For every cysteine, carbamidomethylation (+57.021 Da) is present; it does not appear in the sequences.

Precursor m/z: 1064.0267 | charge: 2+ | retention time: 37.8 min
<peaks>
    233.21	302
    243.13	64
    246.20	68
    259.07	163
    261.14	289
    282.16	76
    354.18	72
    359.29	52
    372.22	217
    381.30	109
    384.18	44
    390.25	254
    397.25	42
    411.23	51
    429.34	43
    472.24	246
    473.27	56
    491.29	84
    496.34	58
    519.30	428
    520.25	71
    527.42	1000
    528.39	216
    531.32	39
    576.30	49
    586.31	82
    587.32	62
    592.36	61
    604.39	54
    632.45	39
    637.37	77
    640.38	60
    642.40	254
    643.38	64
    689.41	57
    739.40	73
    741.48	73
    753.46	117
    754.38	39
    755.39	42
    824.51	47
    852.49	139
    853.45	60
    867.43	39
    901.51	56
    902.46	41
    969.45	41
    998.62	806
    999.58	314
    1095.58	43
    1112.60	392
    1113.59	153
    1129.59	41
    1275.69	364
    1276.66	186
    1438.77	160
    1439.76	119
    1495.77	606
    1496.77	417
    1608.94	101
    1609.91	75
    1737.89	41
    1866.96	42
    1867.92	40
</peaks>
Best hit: FIEEIGYYNPCVDPALVK
How sure: secure
PTMs: only the fixed ones
Calculated mass: 2126.0394 Da
Matched intensity: 83%
Bond coverage: 14 of 17
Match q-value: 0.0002
Precursor neutral mass: 2126.039 Da
Ion assignments: a2 = 233.21; b2-18 = 243.13; y2 = 246.20; b2 = 261.14; y3 = 359.29; b3-18 = 372.22; b3 = 390.25; a4 = 491.29; b4 = 519.30; b4 isotope = 520.25; y5 = 527.42; y5 isotope = 528.39; a5 = 604.39; b5 = 632.45; y6 = 642.40; y6 isotope = 643.38; b6 = 689.41; y13-18^2 = 739.40; y7 = 741.48; a7 = 824.51; b7 = 852.49; b7 isotope = 853.45; y8 = 901.51; y8 isotope = 902.46; y9 = 998.62; y9 isotope = 999.58; y10-17 = 1095.58; y10 = 1112.60; y10 isotope = 1113.59; b9 = 1129.59; y11 = 1275.69; y11 isotope = 1276.66; y12 = 1438.77; y12 isotope = 1439.76; y13 = 1495.77; y13 isotope = 1496.77; y14 = 1608.94; y14 isotope = 1609.91; y15 = 1737.89; y16 = 1866.96; y16 isotope = 1867.92

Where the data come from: Experimental condition: organism: enrichment culture (Acetobacterium wieringae and Comamonas sp.); material: cells; medium: H2/bicarbonate minimal medium; treatment: isoprene; time: 10 days. The digesting enzyme was trypsin. Acquisition: HCD on Orbitrap Fusion Lumos. Fragment m/z values are accurate only to about 0.5.